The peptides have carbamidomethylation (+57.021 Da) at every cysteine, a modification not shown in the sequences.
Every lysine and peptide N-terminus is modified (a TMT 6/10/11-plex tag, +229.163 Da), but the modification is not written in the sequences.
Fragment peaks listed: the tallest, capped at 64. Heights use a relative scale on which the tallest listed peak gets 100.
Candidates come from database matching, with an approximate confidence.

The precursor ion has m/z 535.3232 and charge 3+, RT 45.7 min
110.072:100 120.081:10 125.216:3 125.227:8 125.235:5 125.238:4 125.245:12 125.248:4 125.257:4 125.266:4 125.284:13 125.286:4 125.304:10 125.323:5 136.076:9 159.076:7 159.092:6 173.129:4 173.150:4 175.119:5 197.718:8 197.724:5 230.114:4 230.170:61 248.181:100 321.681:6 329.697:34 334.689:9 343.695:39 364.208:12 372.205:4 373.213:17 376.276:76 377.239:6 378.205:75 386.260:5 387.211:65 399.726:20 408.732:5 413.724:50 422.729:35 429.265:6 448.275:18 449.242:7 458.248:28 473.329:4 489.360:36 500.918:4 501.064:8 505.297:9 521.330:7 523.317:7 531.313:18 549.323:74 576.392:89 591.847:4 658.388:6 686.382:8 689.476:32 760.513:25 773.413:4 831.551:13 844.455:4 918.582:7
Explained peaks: 376.276 y1; 489.360 y2; 576.392 y3; 689.476 y4; 760.513 y5; 831.551 y6; 918.582 y7; 377.239 b1; 448.275 b2; 549.323 b3; 686.382 b4; 343.695 b4^2; 773.413 b5; 387.211 b5^2; 844.455 b6; 422.729 b6^2; 458.248 b7^2; 531.313 b3-H2O; 334.689 b4-H2O^2; 378.205 b5-H2O^2; 413.724 b6-H2O^2; 449.242 b7-H2O^2; 521.330 a3; 658.388 a4; 159.076 int SA; 230.114 int SAA; 110.072 imm(H); 120.081 imm(F); 230.170 intact tag
Suggested sequence: FATHSAALSIK
Certainty: 99%
Molecular formula: C68[13C]8H124N16[15N]2O19; Mass error: -1.3 ppm; Matched intensity: 72%; Backbone bonds with an ion: 10 of 10; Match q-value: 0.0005

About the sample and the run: Sample: Gadus morhua. Recorded for this sample: material: liver. For digestion, trypsin was used. Run on Q Exactive, fragmented with HCD.